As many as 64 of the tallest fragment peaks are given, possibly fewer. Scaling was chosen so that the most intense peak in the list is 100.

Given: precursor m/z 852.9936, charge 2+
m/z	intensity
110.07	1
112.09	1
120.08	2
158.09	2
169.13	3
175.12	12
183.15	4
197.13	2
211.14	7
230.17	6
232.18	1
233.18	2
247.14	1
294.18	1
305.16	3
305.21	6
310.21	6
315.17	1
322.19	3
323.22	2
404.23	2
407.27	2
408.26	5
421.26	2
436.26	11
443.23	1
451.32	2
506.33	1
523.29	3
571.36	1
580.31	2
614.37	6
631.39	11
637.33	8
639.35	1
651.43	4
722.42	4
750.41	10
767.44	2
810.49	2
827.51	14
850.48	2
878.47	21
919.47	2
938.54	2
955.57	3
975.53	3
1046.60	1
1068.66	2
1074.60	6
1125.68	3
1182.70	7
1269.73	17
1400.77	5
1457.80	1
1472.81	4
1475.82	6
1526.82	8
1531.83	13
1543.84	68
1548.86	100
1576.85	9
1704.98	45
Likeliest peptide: [+304.2071]-MSGGLQPVPIVFR
Reliability: 99%
Mods: a TMTpro tag on the N-terminus
Elemental formula: C72[13C]7H130N18[15N]2O19S
Error: +0.5 ppm
Share of listed intensity explained: 47%
Backbone bonds with an ion: 11 of 12
Protein: Pyruvate dehydrogenase E1 component subunit beta, mitochondrial (PDHB, P11177)
Taxon: Homo sapiens
Peptide ends: one end was not made by the enzyme
Order taken from the database: P9-I10
Labelled peaks:
175.12,y1
322.19,y2
421.26,y3
631.39,y5
827.51,y7
955.57,y8
1068.66,y9
1125.68,y10
1182.70,y11
1269.73,y12
436.26,b1
523.29,b2
580.31,b3
637.33,b4
750.41,b5
878.47,b6
975.53,b7
1074.60,b8
158.09,y1-NH3
305.16,y2-NH3
404.23,y3-NH3
614.37,y5-NH3
810.49,y7-NH3
938.54,y8-NH3
408.26,a1
722.42,a5
850.48,a6
1046.60,a8
1704.98,precursor
294.18,int. PVP
310.21,int. VPI
315.17,int. SGGL
407.27,int. PVPI
506.33,int. PVPIV
112.09,imm R-NH3
120.08,imm F
305.21,intact tag

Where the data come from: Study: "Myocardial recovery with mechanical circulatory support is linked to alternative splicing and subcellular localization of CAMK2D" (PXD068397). In terms of species, the sample is from Homo sapiens. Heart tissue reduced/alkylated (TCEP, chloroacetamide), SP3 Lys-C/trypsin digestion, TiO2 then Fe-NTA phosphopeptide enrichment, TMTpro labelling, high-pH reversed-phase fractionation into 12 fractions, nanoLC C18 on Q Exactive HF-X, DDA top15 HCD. The digest was prepared with trypsin. Recorded on Q Exactive HF-X. Note that fragments of known charge are reported as if singly charged.